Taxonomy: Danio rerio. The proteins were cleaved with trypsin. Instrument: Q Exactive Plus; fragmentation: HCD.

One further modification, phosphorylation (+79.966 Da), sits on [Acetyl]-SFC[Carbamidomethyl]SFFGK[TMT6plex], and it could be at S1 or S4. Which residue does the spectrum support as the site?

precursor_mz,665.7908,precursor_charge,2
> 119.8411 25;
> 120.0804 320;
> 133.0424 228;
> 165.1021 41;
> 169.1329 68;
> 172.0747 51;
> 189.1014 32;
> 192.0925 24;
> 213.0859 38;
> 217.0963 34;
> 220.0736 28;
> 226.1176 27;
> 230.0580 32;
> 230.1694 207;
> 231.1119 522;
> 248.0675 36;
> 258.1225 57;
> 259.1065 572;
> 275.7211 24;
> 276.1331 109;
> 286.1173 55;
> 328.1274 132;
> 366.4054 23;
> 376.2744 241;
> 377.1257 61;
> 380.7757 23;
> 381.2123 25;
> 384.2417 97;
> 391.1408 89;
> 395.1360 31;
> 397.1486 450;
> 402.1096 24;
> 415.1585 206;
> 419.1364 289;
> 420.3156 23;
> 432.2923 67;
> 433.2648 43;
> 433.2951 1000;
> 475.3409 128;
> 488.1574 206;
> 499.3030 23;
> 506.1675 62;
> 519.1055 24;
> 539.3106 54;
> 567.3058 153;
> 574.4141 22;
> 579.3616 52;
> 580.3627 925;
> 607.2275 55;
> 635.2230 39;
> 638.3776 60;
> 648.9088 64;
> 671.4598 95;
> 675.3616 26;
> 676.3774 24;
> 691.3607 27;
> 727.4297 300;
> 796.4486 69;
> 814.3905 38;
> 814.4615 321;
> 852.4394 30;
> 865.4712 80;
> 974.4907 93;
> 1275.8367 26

So it is S1: [Acetyl]-S[Phospho]FC[Carbamidomethyl]SFFGK[TMT6plex]. The signal assigned to y5 at 814.4615 and y6 at 974.4907 is compatible with S1 and not with S4.

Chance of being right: 99%
Peaks accounted for:
ion	m/z
y1	376.2744
y2	433.2951
y3	580.3627
y4	727.4297
y5	814.4615
y6	974.4907
y5-H2O	796.4486
b2-H3PO4	259.1065
b3-H3PO4	419.1364
b4-H3PO4	506.1675
internal C[Carbamidomethyl]S-CO	220.0736
internal C[Carbamidomethyl]S-H2O	230.0580
internal C[Carbamidomethyl]S	248.0675
internal FC[Carbamidomethyl]S-H2O	377.1257
internal FC[Carbamidomethyl]S	395.1360
immonium F	120.0804
immonium C(cam)	133.0424
intact tag	230.1694